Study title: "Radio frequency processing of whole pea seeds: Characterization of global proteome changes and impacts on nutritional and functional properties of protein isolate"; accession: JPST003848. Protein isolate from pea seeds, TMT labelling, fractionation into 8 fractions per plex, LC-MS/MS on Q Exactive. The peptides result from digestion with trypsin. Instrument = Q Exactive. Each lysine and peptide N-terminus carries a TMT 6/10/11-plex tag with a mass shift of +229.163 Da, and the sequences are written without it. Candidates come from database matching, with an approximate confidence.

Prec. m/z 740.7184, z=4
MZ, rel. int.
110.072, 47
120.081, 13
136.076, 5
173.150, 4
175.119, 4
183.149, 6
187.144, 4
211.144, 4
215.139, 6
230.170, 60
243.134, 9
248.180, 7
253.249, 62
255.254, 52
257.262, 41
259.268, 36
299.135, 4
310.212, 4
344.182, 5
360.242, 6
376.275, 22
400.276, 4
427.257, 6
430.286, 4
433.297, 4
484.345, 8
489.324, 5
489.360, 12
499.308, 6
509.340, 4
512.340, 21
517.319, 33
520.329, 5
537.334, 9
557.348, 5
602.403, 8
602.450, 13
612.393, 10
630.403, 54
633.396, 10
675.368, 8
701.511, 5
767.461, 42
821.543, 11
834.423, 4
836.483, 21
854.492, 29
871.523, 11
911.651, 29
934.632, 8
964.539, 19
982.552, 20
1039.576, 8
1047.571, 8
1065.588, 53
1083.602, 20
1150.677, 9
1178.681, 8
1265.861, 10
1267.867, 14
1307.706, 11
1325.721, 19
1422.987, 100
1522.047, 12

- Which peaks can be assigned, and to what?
  1422.987  y9
230.170  whole tag
630.403  b4
1065.588  b8-H2O
110.072  H immonium
767.461  b5
517.319  b3
854.492  b6
911.651  y6
376.275  y1
836.483  b6-H2O
512.340  int PGK
1083.602  b8
982.552  b7
964.539  b7-H2O
1325.721  b10
602.450  y3
489.360  y2
1522.047  y10
1307.706  b10-H2O
821.543  int PGKPLV
633.396  y19++++
612.393  b4-H2O
243.134  int IE
1178.681  b9-H2O
499.308  b3-H2O
183.149  int PL-CO
215.139  int TI
701.511  y4
489.324  a3
344.182  int TIE
310.212  int LVP
430.286  b2
211.144  int PL
187.144  int TI-CO

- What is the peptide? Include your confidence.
    SLSLHSQTIELVPGKPLVLLK, 0.99